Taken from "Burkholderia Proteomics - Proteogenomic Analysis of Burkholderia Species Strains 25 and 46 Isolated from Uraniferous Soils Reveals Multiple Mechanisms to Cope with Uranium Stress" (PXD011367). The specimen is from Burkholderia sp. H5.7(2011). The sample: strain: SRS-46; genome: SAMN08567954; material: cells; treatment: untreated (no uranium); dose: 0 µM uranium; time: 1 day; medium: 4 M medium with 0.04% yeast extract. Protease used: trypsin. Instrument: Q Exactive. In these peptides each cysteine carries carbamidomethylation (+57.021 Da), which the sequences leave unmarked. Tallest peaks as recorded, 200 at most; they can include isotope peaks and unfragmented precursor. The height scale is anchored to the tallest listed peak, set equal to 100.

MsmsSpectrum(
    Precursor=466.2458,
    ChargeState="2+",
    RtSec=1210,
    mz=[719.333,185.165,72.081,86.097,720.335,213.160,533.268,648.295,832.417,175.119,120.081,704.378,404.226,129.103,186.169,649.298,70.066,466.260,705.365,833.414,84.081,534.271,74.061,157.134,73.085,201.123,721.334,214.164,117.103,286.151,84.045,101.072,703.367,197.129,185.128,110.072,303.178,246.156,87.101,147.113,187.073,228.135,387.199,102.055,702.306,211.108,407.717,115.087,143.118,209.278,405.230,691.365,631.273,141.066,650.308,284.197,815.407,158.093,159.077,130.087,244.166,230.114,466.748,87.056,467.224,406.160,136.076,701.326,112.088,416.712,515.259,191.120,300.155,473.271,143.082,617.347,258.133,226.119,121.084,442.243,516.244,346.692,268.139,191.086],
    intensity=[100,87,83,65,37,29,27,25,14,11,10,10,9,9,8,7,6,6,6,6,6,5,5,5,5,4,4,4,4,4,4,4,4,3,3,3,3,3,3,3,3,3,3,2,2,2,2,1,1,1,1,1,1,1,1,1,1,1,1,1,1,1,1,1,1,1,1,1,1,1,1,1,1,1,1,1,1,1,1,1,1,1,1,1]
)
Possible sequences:
1) VLADETQR | 0.99
PTMs: none
Chemical formula: C38H66N12O15
Mass error: -0.0 ppm
Bond coverage: 7 of 7
Measured neutral mass: 930.477 Da
Residues whose order the peaks leave open: none
Fragment annotation:
* 719.333 = y6+
* 185.165 = a2+
* 72.081 = imm(V)
* 86.097 = imm(L/I)
* 720.335 = y6+ isotope
* 213.160 = b2+
* 533.268 = y4+
* 648.295 = y5+
* 832.417 = y7+
* 175.119 = y1+
* 404.226 = y3+
* 186.169 = a2+ isotope
* 649.298 = y5+ isotope
* 833.414 = y7+ isotope
* 534.271 = y4+ isotope
* 74.061 = imm(T)
* 157.134 = internal LA-CO
* 73.085 = imm(V) isotope
* 721.334 = y6+ 2nd isotope
* 214.164 = b2+ isotope
* 286.151 = y2-NH3+
* 84.045 = imm(E-H2O)
* 101.072 = imm(Q)
* 185.128 = internal LA
* 303.178 = y2+
* 87.101 = imm(L/I) isotope
* 187.073 = internal AD
* 387.199 = y3-NH3+
* 102.055 = imm(E)
* 702.306 = y6-NH3+
* 405.230 = y3+ isotope
* 631.273 = y5-NH3+
* 284.197 = b3+
* 158.093 = y1-NH3+
* 159.077 = internal AD-CO
* 230.114 = internal TQ
* 701.326 = y6-H2O+
* 112.088 = imm(R-NH3)
* 416.712 = y7++
* 515.259 = y4-H2O+
* 300.155 = internal LAD
* 258.133 = y4-H2O++
* 516.244 = y4-NH3+